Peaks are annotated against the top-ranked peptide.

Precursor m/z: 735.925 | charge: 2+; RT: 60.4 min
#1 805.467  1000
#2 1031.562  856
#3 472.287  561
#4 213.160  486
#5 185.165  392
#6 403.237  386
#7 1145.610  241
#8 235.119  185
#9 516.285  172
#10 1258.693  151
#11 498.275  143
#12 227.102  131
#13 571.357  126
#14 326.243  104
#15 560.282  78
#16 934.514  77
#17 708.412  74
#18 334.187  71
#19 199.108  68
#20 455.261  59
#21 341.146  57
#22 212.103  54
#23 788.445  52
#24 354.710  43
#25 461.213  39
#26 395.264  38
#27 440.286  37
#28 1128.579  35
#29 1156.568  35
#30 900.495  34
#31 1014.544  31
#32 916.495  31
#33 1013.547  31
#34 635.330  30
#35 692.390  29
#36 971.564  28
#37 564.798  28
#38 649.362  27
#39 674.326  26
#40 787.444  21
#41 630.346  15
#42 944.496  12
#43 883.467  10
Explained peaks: 472.287 y4+; 571.357 y5+; 708.412 y6+; 354.710 y6++; 805.467 y7+; 403.237 y7++; 934.514 y8+; 1031.562 y9+; 516.285 y9++; 1145.610 y10+; 1258.693 y11+; 213.160 b2+; 326.243 b3+; 440.286 b4+; 900.495 b8+; 455.261 y4-NH3+; 788.445 y7-NH3+; 916.495 y8-H2O+; 1013.547 y9-H2O+; 1014.544 y9-NH3+; 1128.579 y10-NH3+; 564.798 y10-NH3++; 883.467 b8-NH3+; 185.165 a2+; 199.108 int. PE-CO; 212.103 int. NP; 227.102 int. PE; 235.119 int. PH; 334.187 int. PHV; 341.146 int. NPE; 461.213 int. PEPH; 560.282 int. PEPHV
Putative IDs:
#1 VILNPEPHVPLSR (prob. 99%)
Chemical formula: C67H111N19O18
Matched intensity: 93%
Protein's organism: Salmo salar
Precursor neutral mass: 1469.835 Da
Order not fixed by the main ion series: V1-I2, P10-R13

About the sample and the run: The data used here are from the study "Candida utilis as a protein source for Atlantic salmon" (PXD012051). Biological source: Salmo salar. Atlantic salmon were fed a fishmeal control diet or diets with soybean meal and/or Candida utilis yeast to study distal intestine responses and plasma proteome changes. Plasma from four fish per diet (fishmeal, soybean meal, soybean meal plus 200 g/kg C. utilis, fishmeal plus 200 g/kg C. utilis) was sampled after 30 days of feeding and analysed by label-free proteomics. Peptides were generated by digestion with trypsin. Tandem mass spectra were obtained on Q Exactive.